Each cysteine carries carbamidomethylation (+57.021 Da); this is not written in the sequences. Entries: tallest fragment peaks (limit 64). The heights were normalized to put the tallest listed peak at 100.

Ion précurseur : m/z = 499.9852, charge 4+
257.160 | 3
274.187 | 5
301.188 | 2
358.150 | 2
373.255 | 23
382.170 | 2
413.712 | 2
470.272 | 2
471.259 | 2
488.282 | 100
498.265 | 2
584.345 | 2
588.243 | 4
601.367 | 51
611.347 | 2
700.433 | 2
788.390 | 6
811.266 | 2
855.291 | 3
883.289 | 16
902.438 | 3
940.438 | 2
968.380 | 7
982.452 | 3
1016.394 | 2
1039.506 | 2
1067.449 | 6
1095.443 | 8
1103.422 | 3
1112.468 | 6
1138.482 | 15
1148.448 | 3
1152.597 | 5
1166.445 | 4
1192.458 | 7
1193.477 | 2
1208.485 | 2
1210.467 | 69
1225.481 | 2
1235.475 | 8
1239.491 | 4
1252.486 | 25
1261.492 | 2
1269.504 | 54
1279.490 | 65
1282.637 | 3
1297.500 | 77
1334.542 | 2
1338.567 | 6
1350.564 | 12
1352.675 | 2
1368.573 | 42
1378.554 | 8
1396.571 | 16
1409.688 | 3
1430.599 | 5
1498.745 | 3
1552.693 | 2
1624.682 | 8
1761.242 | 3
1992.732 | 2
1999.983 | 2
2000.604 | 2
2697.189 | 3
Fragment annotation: y2 +VR (274.187); y3 +V (373.255); y11 (1409.688); b5 (588.243); b13 (1624.682); y2-NH3 (257.160); b9-H2O (1095.443)
Candidate sequences: {"(ac)-SVTEEDLCHHM(ox)KVVVR": "60%"}
Neutral mass: 1995.912 Da

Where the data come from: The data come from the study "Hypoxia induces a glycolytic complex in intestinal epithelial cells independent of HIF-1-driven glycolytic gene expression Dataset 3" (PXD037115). The sample is from Homo sapiens. The study asks how hypoxia promotes glycolysis beyond HIF-1-driven transcription of glycolytic enzymes. Rate-limiting glycolytic enzymes were immunoprecipitated from Caco-2 intestinal epithelial cells kept in normoxia or hypoxia (1% O2), and their interactomes were analysed by mass spectrometry. Conditions of this sample: strain: Caco-2; material: cells. enzyme=trypsin. Measured on Q Exactive. Fragment m/z values are singly charged equivalents where a charge could be assigned, and as recorded otherwise.